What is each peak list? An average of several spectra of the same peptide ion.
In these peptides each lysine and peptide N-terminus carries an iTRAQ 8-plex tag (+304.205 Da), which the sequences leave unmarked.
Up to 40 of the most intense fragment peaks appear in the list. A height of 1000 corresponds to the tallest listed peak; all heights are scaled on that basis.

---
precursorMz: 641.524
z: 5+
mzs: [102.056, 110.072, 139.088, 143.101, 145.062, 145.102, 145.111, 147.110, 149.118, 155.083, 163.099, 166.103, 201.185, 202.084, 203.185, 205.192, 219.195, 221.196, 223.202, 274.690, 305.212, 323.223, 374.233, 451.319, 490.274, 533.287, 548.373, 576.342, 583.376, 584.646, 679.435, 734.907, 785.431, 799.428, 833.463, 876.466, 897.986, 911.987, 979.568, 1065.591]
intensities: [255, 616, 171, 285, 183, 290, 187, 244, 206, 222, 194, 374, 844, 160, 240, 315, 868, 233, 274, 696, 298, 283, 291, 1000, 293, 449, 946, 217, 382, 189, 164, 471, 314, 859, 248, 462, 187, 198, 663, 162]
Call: RDVRPPAGWEEPGASNNSGDN[+0.9840]GSPK (0.45); or RDVRPPAGWEEPGASNN[+0.9840]SGDNGSPK (0.25); or RDVRPPAGWEEPGASN[+0.9840]NSGDNGSPK (0.20)
Protein's organism: Escherichia coli
Peak assignments, assuming the first: immonium E = 102.056, y2^2 = 274.690, cleaved tag = 305.212, y1 = 451.319, b10^3 = 490.274, b11^3 = 533.287, y2 = 548.373, b2 = 576.342, b13^3 = 584.646, b10^2 = 734.907, b11^2 = 799.428, b13^2 = 876.466, b14^2 = 911.987

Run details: The analysed material came from Escherichia coli. Peptide fragmentation: HCD.